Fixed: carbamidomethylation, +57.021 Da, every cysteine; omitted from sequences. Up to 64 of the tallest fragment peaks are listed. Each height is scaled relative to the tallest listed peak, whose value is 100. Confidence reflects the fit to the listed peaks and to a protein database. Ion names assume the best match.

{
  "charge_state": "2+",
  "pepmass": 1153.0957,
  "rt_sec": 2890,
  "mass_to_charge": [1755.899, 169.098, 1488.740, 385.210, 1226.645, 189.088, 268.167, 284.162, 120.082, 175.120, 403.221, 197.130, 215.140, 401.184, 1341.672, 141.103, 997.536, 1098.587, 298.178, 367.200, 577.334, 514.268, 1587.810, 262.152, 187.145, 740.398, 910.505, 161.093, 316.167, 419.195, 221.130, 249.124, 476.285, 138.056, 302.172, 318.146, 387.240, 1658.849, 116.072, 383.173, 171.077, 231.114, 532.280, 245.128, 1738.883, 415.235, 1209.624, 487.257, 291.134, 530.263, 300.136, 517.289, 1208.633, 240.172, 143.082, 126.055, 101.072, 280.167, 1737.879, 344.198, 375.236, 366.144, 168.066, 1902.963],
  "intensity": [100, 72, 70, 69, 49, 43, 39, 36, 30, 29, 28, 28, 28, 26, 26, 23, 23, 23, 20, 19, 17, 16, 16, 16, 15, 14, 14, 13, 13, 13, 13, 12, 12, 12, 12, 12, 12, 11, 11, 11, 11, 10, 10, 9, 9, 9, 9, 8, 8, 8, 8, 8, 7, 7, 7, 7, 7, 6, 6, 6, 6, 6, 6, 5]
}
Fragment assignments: 175.120 y1, 262.152 y2, 375.236 y3, 476.285 y4, 577.334 y5, 740.398 y6, 910.505 y8, 997.536 y9, 1098.587 y10, 1226.645 y11, 1341.672 y12, 1488.740 y13, 1587.810 y14, 1658.849 y15, 1755.899 y16, 1902.963 y17, 189.088 b2, 302.172 b3, 403.221 b4, 245.128 y2-NH3, 1208.633 y11-H2O, 1209.624 y11-NH3, 1737.879 y16-H2O, 1738.883 y16-NH3, 171.077 b2-H2O, 284.162 b3-H2O, 385.210 b4-H2O, 532.280 b5-H2O, 161.093 a2, 141.103 PA-CO internal, 169.098 PA internal, 187.145 TI-CO internal, 197.130 TI-H2O internal, 215.140 TI internal, 221.130 TF-CO internal, 231.114 TF-H2O internal, 249.124 TF internal, 268.167 PAV internal, 316.167 FPA internal, 415.235 FPAV internal, 530.263 PAVFD internal, 101.072 Q immonium, 120.082 F immonium
Plausible peptides:
#1 STITFPAVFDQTSGLYTTISR, probability 0.99
PTMs: none
Molecular formula: C104H161N25O34
Calculated monoisotopic mass: 2304.1638 Da
Matched intensity: 81%
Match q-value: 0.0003
Protein match: Immunoglobulin heavy constant epsilon (IGHE, A0A9L0S2W4)
Precursor neutral mass: 2304.177 Da

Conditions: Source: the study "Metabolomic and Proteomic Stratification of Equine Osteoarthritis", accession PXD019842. Taxon: Equus caballus. Synovial fluid from horses with varying osteoarthritis severity was analysed by label-free proteomics, both native and after ProteoMiner depletion. The study aims to find protein markers that stratify osteoarthritis severity. Recorded for this sample: material: synovial fluid; extract: native (no depletion). The digest was prepared with trypsin. The data come from Q Exactive.